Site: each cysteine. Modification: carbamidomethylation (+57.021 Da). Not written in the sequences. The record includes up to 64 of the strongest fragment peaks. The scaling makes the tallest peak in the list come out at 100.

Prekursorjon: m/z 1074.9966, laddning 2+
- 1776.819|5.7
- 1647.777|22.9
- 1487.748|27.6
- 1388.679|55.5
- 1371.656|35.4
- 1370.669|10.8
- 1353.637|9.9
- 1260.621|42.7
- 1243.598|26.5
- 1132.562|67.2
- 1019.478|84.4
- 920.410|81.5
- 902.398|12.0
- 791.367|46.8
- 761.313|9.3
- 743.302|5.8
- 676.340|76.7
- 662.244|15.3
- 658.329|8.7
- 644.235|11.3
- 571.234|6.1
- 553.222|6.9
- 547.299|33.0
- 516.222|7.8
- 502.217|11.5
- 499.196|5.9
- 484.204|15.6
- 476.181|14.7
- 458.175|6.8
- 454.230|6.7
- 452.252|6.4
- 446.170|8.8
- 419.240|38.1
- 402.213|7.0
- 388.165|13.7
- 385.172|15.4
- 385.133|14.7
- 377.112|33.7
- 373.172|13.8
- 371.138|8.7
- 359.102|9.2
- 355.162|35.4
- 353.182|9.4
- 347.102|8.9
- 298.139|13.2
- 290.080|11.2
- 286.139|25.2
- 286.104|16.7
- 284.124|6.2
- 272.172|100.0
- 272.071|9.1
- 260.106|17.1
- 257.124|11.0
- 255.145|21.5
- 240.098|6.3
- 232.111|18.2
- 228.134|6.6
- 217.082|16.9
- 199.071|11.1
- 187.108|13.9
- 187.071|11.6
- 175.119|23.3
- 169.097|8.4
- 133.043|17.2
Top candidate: ADVSECVQQLVEDEQFPR
Confidence in the match: very high, 99%
Modifications: only the fixed ones; Formula: C90H141N25O34S; Monoisotopic mass: 2147.9793 Da; Cleavages seen: 16 of 17; Precursor neutral mass: 2147.979 Da
Marked peaks:
272.172  y2
1019.478  y8
920.410  y7
676.340  y5
1132.562  y9
1388.679  y11
791.367  y6
1260.621  y10
419.240  y3
1371.656  y11-NH3
355.162  b4-H2O
377.112  int. SEC
547.299  y4
1487.748  y12
1243.598  y10-NH3
286.139  b3
175.119  y1
1647.777  y13
255.145  y2-NH3
232.111  int. CV-CO
133.043  imm(C(cam))
260.106  int. CV
217.082  int. SE
484.204  b5-H2O
662.244  b6
476.181  int. VSEC
187.108  int. VS
373.172  b4
388.165  int. CVQ
902.398  y7-H2O
187.071  b2
502.217  b5
644.235  b6-H2O
290.080  int. EC
199.071  int. SE-H2O
257.124  int. QQ
1370.669  y11-H2O
761.313  b7
359.102  int. SEC-H2O
272.071  int. EC-H2O
658.329  y5-H2O
169.097  int. VS-H2O
516.222  int. CVQQ
402.213  y3-NH3
228.134  int. VQ
743.302  b7-H2O
1776.819  y14

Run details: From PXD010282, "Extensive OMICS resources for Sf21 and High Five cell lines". Organisms in this study: Spodoptera frugiperda and Trichoplusia ni. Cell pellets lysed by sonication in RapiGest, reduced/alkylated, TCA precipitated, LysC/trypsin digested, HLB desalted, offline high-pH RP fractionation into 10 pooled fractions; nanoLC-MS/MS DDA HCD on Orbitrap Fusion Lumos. Digestion was done with trypsin. Processing: isotope clusters collapsed and converted to charge 1; other peaks left as measured.